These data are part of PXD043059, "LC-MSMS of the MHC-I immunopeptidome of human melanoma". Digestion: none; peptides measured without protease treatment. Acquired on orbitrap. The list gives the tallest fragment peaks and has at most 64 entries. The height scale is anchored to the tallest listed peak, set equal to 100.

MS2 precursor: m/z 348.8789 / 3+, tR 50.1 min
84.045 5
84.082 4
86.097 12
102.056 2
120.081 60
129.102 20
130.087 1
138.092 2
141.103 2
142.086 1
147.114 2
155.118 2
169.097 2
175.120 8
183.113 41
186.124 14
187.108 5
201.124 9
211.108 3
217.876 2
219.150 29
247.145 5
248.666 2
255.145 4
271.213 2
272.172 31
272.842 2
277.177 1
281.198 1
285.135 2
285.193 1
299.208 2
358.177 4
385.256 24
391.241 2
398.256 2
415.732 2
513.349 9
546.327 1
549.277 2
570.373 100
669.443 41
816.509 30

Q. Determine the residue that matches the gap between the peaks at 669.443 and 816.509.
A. The separation is 147.066, consistent with phenylalanine (F) at residue mass 147.068.

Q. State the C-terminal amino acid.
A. That is arginine (R).

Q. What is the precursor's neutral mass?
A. In daltons, 1043.615, from (m/z − 1.00728) × 3.

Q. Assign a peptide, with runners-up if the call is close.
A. {"EVFVGKIPR": "very strong"}

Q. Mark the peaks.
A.
y1 175.120
y2 272.172
y3 385.256
y4 513.349
y5 570.373
y6 669.443
y7 816.509
y7+++ 272.842
y2-NH3 255.145
y4-NH3++ 248.666
y5-NH3++ 277.177
b2-H2O 211.108
b3-H2O 358.177
a1 102.056
a2 201.124
int(GK) 186.124
int(VF-CO) 219.150
int(VF) 247.145
int(VGK) 285.193
int(GKI) 299.208
immonium E-H2O 84.045
immonium K-NH3 84.082
immonium L/I 86.097
immonium F 120.081